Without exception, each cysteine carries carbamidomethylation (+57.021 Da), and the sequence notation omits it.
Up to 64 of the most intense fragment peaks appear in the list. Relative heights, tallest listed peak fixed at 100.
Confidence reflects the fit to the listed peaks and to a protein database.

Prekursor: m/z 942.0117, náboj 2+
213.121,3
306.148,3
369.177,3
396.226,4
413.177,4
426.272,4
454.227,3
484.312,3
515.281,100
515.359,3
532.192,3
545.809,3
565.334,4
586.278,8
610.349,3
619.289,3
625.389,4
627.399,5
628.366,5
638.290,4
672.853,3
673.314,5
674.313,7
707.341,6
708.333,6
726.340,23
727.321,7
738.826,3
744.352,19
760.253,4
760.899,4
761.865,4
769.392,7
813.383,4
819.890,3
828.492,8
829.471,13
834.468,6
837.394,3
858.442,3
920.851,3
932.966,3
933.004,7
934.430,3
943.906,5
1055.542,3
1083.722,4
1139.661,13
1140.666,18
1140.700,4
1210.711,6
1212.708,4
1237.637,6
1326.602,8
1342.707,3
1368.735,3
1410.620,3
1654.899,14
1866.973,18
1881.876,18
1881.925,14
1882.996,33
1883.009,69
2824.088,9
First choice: LDVGSNSAPTLTVLPPSSK
Conf.: fairly confident, 90%
PTMs: none
Precursor mass error: +2.2 ppm
Bond coverage: 7 of 18
Source protein: Ig-like domain-containing protein (A0A8C7SX63)
Protein positions: 83-101
Residues the ladder does not order: L1-D2, V3-N6, P9-L11, T12-V13, P15-K19
Peaks accounted for: 515.281 = y5; 628.366 = y6; 1139.661 = y11; 1210.711 = y12; 1654.899 = y17; 586.278 = b6; 673.314 = b7; 744.352 = b8; 1055.542 = b11; 1368.735 = b14; 610.349 = y6-H2O; 454.227 = b5-H2O; 726.340 = b8-H2O; 727.321 = b8-NH3; 1237.637 = b13-H2O; 933.004 = prec-H2O(2+); 1883.009 = prec; 369.177 = PPSS internal; 625.389 = PTLTVL internal; 1140.666 = y11 M+1

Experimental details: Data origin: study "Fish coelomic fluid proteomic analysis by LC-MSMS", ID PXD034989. The proteins had been digested by trypsin. Analysis was carried out on timsTOF Pro.